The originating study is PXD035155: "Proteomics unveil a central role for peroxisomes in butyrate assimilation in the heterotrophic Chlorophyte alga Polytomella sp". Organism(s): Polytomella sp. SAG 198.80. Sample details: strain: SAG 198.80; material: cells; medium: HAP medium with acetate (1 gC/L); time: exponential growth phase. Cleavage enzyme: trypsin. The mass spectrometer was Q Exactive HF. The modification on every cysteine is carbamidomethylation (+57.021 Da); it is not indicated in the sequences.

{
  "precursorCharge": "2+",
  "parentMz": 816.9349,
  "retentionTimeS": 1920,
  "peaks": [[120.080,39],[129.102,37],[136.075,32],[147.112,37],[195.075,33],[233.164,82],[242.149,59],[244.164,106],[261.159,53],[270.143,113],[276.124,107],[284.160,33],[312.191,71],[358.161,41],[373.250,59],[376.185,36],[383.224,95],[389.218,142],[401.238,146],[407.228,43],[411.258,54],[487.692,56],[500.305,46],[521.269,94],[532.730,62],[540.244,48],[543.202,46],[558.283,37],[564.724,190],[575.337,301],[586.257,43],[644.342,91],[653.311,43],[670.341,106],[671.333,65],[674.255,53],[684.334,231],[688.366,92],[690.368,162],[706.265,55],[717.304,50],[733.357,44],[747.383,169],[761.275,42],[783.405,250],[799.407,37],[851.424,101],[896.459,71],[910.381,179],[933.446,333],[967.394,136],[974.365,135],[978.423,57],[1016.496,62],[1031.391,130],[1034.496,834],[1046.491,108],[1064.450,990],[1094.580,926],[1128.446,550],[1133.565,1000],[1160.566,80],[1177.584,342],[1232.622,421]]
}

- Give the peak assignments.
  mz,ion
147.112,y1 +K
575.337,y5
690.368,y6 +D
747.383,y7 +G
933.446,y9 +DA
1034.496,y10 +T
1133.565,y11 +V
1232.622,y12 +V
401.238,b4
500.305,b5 +V
129.102,y1-H2O
558.283,y11-H2O²⁺
270.143,b3-H2O
383.224,b4-H2O

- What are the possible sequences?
  VSTLVVTDAGDSDILK
Posterior probability: 0.99
Runners-up: none found
Apparently also in the isolation window: IFQM(ox)PTIVYNYPK (2+), giving y2 244.164, b2 261.159, b3 389.218, y3 407.228, y4 521.269, y5 684.334, y6 783.405, y9 1094.580